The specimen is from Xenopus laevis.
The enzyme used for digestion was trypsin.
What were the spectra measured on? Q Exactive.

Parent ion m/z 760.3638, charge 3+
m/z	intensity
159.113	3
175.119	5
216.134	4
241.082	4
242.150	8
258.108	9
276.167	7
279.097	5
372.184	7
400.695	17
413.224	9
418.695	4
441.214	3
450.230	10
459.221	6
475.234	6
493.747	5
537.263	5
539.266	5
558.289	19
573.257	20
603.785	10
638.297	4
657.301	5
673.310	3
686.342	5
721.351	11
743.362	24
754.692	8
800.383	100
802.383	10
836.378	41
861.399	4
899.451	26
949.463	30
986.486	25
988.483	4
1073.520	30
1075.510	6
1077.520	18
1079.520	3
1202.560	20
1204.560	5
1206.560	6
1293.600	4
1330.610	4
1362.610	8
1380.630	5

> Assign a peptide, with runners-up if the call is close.
KSQDVYDLQESSVGGIC[Carbamidomethyl]HTR (confidence 99%)

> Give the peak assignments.
ion	m/z
y1	175.119
b2	216.134
internal LQ	242.150
internal QE	258.108
y2	276.167
internal YD	279.097
y6(2+)	372.184
y7(2+)	400.695
y3	413.224
b7(2+)	418.695
b4-H2O	441.214
y8(2+)	450.230
b4	459.221
b8(2+)	475.234
y9(2+)	493.747
y10(2+)	537.263
b9(2+)	539.266
b5	558.289
y4	573.257
b10(2+)	603.785
b11-H2O(2+)	638.297
y12-NH3(2+)	657.301
y5	686.342
b6	721.351
y6	743.362
prec-NH3(3+)	754.692
y7	800.383
b7	836.378
y15(2+)	861.399
y8	899.451
b8	949.463
y9	986.486
y10	1073.520
b9	1077.520
y11	1202.560
b10	1206.560
b11	1293.600
y12	1330.610
b12-H2O	1362.610
b12	1380.630

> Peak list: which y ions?
y1, y2, y3, y4, y5, y6, y7, y8, y9, y10, y11, y12 and y15.